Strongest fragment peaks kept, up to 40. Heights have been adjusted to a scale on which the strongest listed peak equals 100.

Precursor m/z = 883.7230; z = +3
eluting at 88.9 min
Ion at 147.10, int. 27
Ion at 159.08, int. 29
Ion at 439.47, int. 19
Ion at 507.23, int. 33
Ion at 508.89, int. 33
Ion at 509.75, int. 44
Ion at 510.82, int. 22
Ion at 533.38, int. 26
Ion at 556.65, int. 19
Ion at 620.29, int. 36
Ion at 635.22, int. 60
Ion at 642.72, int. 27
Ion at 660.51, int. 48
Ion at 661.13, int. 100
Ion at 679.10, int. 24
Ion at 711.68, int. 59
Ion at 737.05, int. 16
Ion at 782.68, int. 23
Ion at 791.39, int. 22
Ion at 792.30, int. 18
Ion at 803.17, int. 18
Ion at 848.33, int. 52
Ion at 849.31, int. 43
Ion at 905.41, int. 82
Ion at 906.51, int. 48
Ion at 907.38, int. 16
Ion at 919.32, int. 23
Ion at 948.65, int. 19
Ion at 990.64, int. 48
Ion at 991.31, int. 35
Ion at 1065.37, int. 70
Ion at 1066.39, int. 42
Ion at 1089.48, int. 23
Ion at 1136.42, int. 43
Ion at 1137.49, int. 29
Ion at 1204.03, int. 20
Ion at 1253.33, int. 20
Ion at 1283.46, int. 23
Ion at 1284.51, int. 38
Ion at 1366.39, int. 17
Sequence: ASAWFNEGTEC[+57.0215]IFAC[+57.0215]GGGVGNSVMK (0.90)
Mods: carbamidomethylation on C11 and carbamidomethylation on C15 | Mass error: +0.5 ppm | Bonds covered: 9 of 24 | Protein: Basic membrane protein (HMPREF0389_01008, D6GQN3) | Observed mass: 2648.147 Da | Residues whose order the peaks leave open: A1-C11, G18-V19, G20-M24
Peak assignments:
y1+ 147.10
y11++ 533.38
y6+ 635.22
y13++ 642.72
y8+ 791.39
y9+ 848.33
y10+ 905.41
y10+ isotope 906.51
y11+ 1065.37
y11+ isotope 1066.39
y12+ 1136.42
y12+ isotope 1137.49
b11+ 1253.33
y13+ 1283.46
b12+ 1366.39

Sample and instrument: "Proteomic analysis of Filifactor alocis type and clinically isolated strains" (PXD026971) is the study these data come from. The sample comes from Filifactor alocis. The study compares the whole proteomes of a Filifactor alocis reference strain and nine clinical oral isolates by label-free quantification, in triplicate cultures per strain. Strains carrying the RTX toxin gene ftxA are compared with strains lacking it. Conditions of this sample: material: cells; medium: fastidious anaerobe agar; time: 3 days; extract: tryptic digest (PreOmics iST). enzyme=trypsin. Fragmentation by HCD; spectra measured on Orbitrap Fusion. Low-resolution MS/MS; allow 0.5 m/z on fragment masses.